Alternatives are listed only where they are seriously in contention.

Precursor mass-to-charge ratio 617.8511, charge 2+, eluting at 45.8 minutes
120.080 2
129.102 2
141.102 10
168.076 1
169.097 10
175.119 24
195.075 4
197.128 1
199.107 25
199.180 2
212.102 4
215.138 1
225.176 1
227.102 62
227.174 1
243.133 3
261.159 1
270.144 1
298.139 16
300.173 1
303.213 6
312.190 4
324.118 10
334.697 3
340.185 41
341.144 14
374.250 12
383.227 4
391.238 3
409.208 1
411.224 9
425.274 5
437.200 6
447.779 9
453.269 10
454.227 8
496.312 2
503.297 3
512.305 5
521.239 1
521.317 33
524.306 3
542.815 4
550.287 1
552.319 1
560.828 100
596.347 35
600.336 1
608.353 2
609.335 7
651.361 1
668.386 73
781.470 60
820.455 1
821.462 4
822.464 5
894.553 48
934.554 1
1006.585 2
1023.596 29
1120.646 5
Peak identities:
175.119	y1
303.213	y2
374.250	y3
521.317	y4
668.386	y5
334.697	y5++
781.470	y6
391.238	y6++
894.553	y7
447.779	y7++
1023.596	y8
512.305	y8++
1120.646	y9
560.828	y9++
212.102	b2
341.144	b3
454.227	b4
651.361	y5-NH3
503.297	y8-H2O++
552.319	y9-NH3++
609.335	precursor-NH3++
199.107	PE-CO internal
199.180	LL-CO internal
215.138	EL-CO internal
227.102	PE internal
227.174	LL internal
243.133	EL internal
261.159	LF internal
340.185	PEL internal
453.269	PELL internal
600.336	PELLF internal
120.080	imm F
Top hit: (+43.01)-APELLFFAKR, very high, 99%
Modifications: carbamylation on the N-terminus | Elemental formula: C59H91N15O14 | Calculated monoisotopic mass: 1233.6870 Da | Error: +0.5 ppm | Cleavages seen: 9 of 9 | From protein: Albumin (ALB, P02768) | Position in protein: 175-184 | Precursor neutral mass: 1233.688 Da | Residues the ladder does not order: none

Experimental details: This one is from Homo sapiens. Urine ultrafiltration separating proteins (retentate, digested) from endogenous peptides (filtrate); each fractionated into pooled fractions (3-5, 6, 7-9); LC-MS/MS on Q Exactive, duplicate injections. The sample: material: urine; clinical group: healthy; extract: protein fraction (ultrafiltration retentate, digested); fraction: fraction 3-5; method: LC-MS/MS, Q Exactive. MS/MS fragmentation: HCD.